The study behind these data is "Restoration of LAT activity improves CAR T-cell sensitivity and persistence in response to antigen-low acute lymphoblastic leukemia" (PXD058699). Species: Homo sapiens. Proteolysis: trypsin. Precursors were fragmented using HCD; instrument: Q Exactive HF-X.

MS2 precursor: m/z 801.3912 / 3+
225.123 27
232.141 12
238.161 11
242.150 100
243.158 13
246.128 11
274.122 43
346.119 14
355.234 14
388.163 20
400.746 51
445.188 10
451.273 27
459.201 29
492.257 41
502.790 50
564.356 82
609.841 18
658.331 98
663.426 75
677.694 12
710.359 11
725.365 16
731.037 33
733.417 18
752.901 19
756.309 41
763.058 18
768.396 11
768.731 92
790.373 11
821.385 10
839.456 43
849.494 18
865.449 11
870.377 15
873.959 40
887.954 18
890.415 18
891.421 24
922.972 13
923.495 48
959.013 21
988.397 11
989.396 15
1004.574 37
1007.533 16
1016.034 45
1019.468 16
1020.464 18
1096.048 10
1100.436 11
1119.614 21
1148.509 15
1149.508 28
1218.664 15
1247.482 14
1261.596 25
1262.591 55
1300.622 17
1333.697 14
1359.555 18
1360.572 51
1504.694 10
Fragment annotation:
238.161: y2
246.128: a2
274.122: b2
346.119: internal C(cam)NA
388.163: b3
400.746: y7 2+
445.188: internal C(cam)NAV
451.273: y4
459.201: b4
502.790: y9 2+
564.356: y5
609.841: y11 2+
663.426: y6
733.417: y13 2+
768.731: precursor-H3PO4 3+
821.385: b15-H3PO4 2+
839.456: y15 2+
870.377: b15 2+
873.959: y16-H3PO4 2+
923.495: y17-H3PO4 2+
959.013: y18-H3PO4 2+
1004.574: y9
1016.034: y19-H3PO4 2+
1096.048: y20-H3PO4 2+
1119.614: y10
1218.664: y11
1300.622: b12-H3PO4
1333.697: y12
1504.694: b14-H3PO4
Potential peptides:
1) IC(cam)NAVS(ph)PDK(+4)DVDGFHVINVGR(+6)	99%
Modifications: carbamidomethylation on C2, phosphorylation on S6, a SILAC label on K9 and a heavy SILAC label on R21; Calculated mass: 2401.1495 Da; Mass error: +1.0 ppm; Bonds covered: 14 of 20; From protein: Bifunctional methylenetetrahydrofolate dehydrogenase/cyclohydrolase, mitochondrial (MTHFD2, P13995); Protein's organism: Homo sapiens; Stretches of unproven order: I1-C2, V5-S6, P7-D8, G13-F14, N18-V19, G20-R21